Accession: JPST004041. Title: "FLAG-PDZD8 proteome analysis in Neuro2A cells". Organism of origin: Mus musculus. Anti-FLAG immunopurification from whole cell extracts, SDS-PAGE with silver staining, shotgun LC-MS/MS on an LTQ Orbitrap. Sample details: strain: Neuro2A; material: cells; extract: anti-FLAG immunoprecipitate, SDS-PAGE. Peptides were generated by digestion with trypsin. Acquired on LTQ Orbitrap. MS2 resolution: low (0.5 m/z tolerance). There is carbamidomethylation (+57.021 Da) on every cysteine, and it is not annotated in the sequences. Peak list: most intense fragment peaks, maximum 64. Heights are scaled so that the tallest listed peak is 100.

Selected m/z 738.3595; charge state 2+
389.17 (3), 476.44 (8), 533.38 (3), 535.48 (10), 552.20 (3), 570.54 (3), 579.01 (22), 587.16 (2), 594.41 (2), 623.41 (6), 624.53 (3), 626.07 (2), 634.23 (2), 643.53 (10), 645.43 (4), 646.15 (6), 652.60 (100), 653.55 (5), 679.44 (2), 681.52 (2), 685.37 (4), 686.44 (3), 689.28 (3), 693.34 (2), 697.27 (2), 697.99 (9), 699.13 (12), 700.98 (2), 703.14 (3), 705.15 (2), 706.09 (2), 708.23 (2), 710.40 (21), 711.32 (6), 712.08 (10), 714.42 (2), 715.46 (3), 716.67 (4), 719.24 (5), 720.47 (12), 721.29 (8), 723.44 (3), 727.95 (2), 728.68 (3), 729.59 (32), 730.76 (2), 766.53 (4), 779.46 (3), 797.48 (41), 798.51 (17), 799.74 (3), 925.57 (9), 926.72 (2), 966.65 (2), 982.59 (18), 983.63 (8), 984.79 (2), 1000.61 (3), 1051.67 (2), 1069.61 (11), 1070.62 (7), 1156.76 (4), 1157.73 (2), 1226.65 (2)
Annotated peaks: 476.44 y4, 623.41 y5, 710.40 y6, 797.48 y7, 925.57 y8, 982.59 y9, 1069.61 y10, 1156.76 y11, 579.01 y11++, 652.60 y12++, 679.44 b7, 766.53 b8, 1000.61 b10, 693.34 y6-NH3, 779.46 y7-H2O, 1051.67 y10-H2O, 643.53 y12-H2O++, 533.38 b6-H2O, 535.48 y10++ or b11-H2O++, 729.59 prec-H2O++, 624.53 y5 13C, 711.32 y6 13C, 798.51 y7 13C, 926.72 y8 13C, 983.63 y9 13C, 1157.73 y11 13C
Best match: GDFSSGKSSFSITR - 99%
Formula: C63H98N18O23; Theoretical neutral mass: 1474.7052 Da; Intensity explained: 70%; Bonds covered: 9 of 13; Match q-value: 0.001; Protein's organism: Mus musculus; Measured neutral mass: 1474.704 Da; Residues the ladder does not order: G1-D2, S11-R14